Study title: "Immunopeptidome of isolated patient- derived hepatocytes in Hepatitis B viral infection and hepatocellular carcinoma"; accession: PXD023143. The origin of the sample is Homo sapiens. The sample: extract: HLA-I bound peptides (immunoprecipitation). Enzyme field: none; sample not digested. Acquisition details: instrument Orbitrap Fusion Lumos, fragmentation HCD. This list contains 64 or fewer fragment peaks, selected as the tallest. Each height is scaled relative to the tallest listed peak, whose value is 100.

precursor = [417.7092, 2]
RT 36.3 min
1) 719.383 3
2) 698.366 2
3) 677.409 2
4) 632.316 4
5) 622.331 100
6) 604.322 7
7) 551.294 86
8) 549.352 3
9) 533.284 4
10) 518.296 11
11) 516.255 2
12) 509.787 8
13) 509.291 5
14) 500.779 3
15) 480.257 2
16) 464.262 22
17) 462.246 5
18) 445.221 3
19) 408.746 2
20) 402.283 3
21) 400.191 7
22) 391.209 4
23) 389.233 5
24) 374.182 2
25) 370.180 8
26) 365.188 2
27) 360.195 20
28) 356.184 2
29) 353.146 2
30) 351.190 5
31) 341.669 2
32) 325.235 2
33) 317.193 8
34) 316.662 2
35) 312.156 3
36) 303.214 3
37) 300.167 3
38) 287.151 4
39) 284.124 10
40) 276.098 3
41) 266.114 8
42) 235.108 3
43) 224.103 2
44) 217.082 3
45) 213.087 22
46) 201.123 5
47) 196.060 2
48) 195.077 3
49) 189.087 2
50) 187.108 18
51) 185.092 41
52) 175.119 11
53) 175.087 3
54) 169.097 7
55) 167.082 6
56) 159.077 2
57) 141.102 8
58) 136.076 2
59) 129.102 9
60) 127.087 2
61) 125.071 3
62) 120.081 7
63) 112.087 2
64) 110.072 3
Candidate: DPASFRAA - confident
Mods: none; Molecular formula: C36H55N11O12; Intensity explained: 69%; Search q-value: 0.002; Source protein: Adenine phosphoribosyltransferase (APRT, P07741); Residues: 35-42; Protein's organism: Homo sapiens; Stretches of unproven order: R6-A8
Fragment annotation: {"317.19": "y3+", "464.26": "y4+", "551.29": "y5+", "622.33": "y6+", "719.38": "y7+", "360.20": "y7++", "213.09": "b2+", "284.12": "b3+", "300.17": "y3-NH3+", "533.28": "y5-H2O+", "604.32": "y6-H2O+", "351.19": "y7-H2O++", "195.08": "b2-H2O+", "266.11": "b3-H2O+", "353.15": "b4-H2O+", "185.09": "a2+", "141.10": "internal PA-CO", "159.08": "internal AS", "169.10": "internal PA", "235.11": "internal SF", "391.21": "internal SFR", "462.25": "internal ASFR", "112.09": "immonium R-NH3", "120.08": "immonium F"}